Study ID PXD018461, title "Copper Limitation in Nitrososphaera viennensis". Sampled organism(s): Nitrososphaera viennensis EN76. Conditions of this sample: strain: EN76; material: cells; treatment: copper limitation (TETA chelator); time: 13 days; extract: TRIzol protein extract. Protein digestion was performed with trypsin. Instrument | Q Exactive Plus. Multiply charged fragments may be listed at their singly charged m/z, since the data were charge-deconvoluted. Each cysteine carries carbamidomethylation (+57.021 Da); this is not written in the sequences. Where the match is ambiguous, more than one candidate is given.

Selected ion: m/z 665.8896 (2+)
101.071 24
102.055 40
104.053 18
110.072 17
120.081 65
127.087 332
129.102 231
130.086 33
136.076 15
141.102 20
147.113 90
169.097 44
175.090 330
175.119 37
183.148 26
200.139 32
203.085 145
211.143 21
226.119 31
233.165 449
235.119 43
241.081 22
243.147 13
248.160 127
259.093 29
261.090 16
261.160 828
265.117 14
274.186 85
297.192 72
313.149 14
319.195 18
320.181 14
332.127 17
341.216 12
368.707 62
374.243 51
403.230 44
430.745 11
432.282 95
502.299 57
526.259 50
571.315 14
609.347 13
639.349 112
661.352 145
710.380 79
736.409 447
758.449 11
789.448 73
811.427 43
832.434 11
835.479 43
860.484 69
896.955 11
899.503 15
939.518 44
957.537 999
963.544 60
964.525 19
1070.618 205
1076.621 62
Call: IFLPAKGGDIATK, near certain
Calculated monoisotopic mass: 1329.7656 Da
Mass error: -0.7 ppm
Backbone bonds with an ion: 10 of 12
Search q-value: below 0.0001
Peak identities:
imm. F 120.08
y1-H2O 129.10
y1-NH3 130.09
int(PA-CO) 141.10
y1 147.11
int(PA) 169.10
int(LP-CO) 183.15
int(AK) 200.14
int(LP) 211.14
a2 233.17
b2-H2O 243.15
y2 248.16
b2 261.16
int(PAK) 297.19
y3 319.20
b3 374.24
y9²⁺ 430.75
y4 432.28
int(PAKGGD) 526.26
y12²⁺ 609.35
y7 661.35
y8 789.45
y9 860.48
b9 899.50
y10-H2O 939.52
y10 957.54
y11 1070.62